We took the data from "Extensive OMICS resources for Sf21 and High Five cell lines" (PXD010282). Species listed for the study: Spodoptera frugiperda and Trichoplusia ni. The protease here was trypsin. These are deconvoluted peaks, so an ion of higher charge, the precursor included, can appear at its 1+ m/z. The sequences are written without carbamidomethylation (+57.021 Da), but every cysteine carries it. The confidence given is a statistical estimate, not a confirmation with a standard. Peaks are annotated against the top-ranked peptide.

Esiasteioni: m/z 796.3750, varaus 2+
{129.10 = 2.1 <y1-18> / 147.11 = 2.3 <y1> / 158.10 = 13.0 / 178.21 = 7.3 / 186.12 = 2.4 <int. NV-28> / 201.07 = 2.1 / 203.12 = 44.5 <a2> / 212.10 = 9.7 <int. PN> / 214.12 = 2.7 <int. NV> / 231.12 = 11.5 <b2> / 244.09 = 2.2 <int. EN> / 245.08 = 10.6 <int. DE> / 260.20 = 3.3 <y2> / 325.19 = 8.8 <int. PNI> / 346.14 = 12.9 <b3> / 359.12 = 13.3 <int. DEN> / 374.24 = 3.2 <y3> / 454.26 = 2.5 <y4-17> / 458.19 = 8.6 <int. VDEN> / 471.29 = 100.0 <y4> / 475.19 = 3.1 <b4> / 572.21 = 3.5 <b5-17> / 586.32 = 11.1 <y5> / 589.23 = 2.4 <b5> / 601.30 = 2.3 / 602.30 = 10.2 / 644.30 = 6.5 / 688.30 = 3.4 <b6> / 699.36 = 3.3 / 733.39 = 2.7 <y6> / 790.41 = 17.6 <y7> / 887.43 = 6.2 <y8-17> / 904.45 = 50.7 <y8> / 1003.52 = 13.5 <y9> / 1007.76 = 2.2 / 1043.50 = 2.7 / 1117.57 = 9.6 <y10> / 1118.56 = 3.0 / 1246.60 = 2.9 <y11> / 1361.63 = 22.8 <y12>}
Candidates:
- MVDENVNGFDPNIK 99%
Precursor error: +0.4 ppm
Matched intensity: 88%
Backbone bonds with an ion: 12 of 13
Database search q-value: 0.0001
Neutral mass: 1590.735 Da